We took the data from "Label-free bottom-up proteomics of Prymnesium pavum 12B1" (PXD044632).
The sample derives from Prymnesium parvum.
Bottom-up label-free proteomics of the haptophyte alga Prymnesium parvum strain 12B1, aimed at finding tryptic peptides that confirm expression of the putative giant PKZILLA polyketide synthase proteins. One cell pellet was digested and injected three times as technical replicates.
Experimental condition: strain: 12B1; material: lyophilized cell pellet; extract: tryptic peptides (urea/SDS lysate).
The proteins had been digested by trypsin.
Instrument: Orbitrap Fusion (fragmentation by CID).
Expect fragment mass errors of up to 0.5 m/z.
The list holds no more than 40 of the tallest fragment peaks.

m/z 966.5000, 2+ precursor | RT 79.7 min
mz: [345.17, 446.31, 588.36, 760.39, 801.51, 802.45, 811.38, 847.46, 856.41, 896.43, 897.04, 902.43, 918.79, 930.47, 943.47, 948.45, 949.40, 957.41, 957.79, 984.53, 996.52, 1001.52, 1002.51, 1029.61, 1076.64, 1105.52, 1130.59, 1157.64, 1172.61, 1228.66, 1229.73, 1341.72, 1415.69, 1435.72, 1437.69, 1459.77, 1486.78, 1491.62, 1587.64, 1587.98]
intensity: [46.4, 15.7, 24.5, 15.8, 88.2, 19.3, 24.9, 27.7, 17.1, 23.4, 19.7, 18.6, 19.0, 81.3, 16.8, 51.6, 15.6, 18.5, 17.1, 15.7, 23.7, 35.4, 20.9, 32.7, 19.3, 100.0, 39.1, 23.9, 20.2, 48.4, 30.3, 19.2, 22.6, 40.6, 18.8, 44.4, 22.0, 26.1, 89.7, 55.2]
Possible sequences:
  AAATSAAVAAASAASTAAATTPK (0.90)
Mods: none | Chemical formula: C80H138N24O31 | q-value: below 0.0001 | Measured neutral mass: 1930.985 Da
Fragment annotation: 345.17 -> y3, 446.31 -> y4, 588.36 -> y6, 760.39 -> y8, 847.46 -> y9, 856.41 -> b11, 943.47 -> b12, 957.41 -> precursor-H2O++, 996.52 -> b13-H2O, 1076.64 -> y12, 1130.59 -> y13-NH3, 1172.61 -> b15, 1415.69 -> b18, 1459.77 -> y17, 1486.78 -> b19, 1587.98 -> b20